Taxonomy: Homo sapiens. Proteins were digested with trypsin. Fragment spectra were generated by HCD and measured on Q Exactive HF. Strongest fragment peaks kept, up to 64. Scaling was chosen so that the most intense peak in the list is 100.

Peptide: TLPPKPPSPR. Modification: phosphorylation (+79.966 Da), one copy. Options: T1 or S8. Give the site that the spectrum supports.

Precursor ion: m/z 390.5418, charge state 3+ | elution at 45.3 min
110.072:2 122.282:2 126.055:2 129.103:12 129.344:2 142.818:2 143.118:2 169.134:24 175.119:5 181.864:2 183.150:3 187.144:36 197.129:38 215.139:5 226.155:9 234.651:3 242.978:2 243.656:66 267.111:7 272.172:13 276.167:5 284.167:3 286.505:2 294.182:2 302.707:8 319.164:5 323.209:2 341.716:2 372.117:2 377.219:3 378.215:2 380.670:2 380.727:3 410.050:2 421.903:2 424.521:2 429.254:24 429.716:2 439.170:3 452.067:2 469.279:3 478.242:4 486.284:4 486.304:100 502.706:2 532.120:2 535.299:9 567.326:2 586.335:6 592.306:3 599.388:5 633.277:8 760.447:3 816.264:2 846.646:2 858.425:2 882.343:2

It is S8, and not T1, that fits b2 at 215.139, y8 2+ at 478.242 and y5 at 633.277. Answer: S8 (TLPPKPPS(ph)PR).

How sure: 99%
What each peak is: y1 = 175.12 | y2 = 272.17 | y3 = 439.17 | y5 = 633.28 | y7 = 858.43 | y7 2+ = 429.72 | y8 2+ = 478.24 | y8 3+ = 319.16 | b2 = 215.14 | y5-H3PO4 = 535.30 | y7-H3PO4 = 760.45 | y7-H3PO4 2+ = 380.73 | y8-H3PO4 2+ = 429.25 | b2-H2O = 197.13 | b3-H2O = 294.18 | a2 = 187.14 | internal PPK = 323.21